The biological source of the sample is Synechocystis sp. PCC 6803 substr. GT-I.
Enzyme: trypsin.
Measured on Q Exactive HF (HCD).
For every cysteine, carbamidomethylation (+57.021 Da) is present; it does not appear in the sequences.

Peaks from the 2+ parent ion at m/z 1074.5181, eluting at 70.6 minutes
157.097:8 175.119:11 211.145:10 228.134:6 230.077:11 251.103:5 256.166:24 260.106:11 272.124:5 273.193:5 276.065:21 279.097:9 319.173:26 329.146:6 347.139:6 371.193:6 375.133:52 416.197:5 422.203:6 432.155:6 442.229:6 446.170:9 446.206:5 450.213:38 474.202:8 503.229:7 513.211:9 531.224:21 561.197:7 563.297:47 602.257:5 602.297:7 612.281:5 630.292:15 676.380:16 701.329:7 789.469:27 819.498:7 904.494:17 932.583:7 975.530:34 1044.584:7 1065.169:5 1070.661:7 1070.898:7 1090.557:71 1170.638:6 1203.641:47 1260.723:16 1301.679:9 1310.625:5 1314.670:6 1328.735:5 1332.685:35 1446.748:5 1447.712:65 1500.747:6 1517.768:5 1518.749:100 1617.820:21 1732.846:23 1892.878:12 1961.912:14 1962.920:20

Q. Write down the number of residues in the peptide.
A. The peptide has 20 residues.

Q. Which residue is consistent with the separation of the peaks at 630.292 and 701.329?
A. Spacing 71.037 -> alanine (A), residue mass 71.037.

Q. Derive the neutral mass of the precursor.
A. Evaluating 2 × (m/z − 1.00728) gives 2147.022 Da.

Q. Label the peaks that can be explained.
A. b2 = 157.097, y1 = 175.119, b3 = 256.166, int VC = 260.106, int CD = 276.065, y3 = 319.173, int VCD = 375.133, b4 = 416.197, int CDVA = 446.170, y4 = 450.213, int VVCD = 474.202, a5 = 503.229, b5-H2O = 513.211, b5 = 531.224, y5 = 563.297, a6 = 602.297, b6-H2O = 612.281, b6 = 630.292, y6 = 676.380, b7 = 701.329, y7 = 789.469, y8 = 904.494, y9 = 975.530, y10 = 1090.557, y11 = 1203.641, y12-H2O = 1314.670, y12 = 1332.685, y13 = 1447.712, y14-H2O = 1500.747, y14 = 1518.749, y15 = 1617.820, y16 = 1732.846, y17 = 1892.878

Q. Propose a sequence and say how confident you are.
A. GVVCDVAN[Deamidated]EIDADLIIMGSR
P(correct): 0.99

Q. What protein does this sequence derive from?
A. Slr0244 protein (slr0244, P72700), residues 84 to 103.

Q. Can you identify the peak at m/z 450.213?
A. The ion y4 accounts for m/z 450.213: the last 4 residues (MGSR), charge 1+.

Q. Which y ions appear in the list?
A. y1, y3, y4, y5, y6, y7, y8, y9, y10, y11, y12, y13, y14, y15, y16 and y17.

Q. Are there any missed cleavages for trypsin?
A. Missed sites: 0.